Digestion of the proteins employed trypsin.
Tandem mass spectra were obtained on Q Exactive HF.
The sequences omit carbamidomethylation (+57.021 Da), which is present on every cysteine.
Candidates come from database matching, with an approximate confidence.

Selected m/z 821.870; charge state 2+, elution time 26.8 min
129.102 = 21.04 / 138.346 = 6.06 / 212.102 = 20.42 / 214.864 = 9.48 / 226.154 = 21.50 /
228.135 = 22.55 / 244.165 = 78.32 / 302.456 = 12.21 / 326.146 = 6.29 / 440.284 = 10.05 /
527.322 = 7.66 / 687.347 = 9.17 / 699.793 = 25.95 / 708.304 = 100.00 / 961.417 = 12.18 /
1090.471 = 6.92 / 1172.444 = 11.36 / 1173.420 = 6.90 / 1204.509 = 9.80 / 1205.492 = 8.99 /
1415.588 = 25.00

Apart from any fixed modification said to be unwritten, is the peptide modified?
The answer is no.

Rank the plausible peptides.
1. LNPNNECNCSPVPK | 0.99

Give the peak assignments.
y1-H2O (129.102) | int NP (212.102) | y2-H2O (226.154) | b2 (228.135) | y2 (244.165) | int NPN (326.146) | y4 (440.284) | y5 (527.322) | y6 (687.347) | y12-NH3^2+ (699.793) | y12^2+ (708.304) | y8 (961.417) | y9 (1090.471) | y10 (1204.509) | y12 (1415.588)

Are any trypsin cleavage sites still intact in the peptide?
None.

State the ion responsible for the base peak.
Identity of m/z 708.304: y12^2+ - the last 12 residues (PNNECNCSPVPK), charge 2+.